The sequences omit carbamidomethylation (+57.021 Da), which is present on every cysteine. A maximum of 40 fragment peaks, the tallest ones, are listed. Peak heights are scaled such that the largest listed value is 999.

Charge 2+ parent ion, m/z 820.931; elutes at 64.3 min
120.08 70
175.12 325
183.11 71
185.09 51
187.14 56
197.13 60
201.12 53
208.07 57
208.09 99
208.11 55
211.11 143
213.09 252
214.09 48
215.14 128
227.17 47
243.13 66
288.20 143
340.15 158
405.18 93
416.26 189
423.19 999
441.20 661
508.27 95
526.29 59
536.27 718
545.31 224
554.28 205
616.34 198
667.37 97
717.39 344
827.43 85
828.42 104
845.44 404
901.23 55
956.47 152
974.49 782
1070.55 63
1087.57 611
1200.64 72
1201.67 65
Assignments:
175.12	y1 +R
288.20	y2 +L
416.26	y3 +Q
545.31	y4 +E
616.34	y5 +A
717.39	y6 +T
845.44	y7 +Q
974.49	y8 +E
1087.57	y9 +L
1200.64	y10 +L
211.11	b2 +[Gln->pyro-Glu]-QV
340.15	b3 +E
441.20	b4 +T
554.28	b5 +L
667.37	b6 +L
827.43	y7-H2O
828.42	y7-NH3
956.47	y8-H2O
1070.55	y9-NH3
423.19	b4-H2O
536.27	b5-H2O
183.11	a2
526.29	a5
187.14	internal-TL-CO
197.13	internal-TL-H2O
215.14	internal-TL
227.17	internal-LL
243.13	internal-LE
Possible identities: {"[Gln->pyro-Glu]-QVETLLEQTAEQLR": 0.99}
Calculated mass: 1639.8417 Da
Intensity explained: 88%
Bond coverage: 12 of 13
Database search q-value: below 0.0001

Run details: Proteolytic enzyme: trypsin. Measured on Q Exactive (HCD).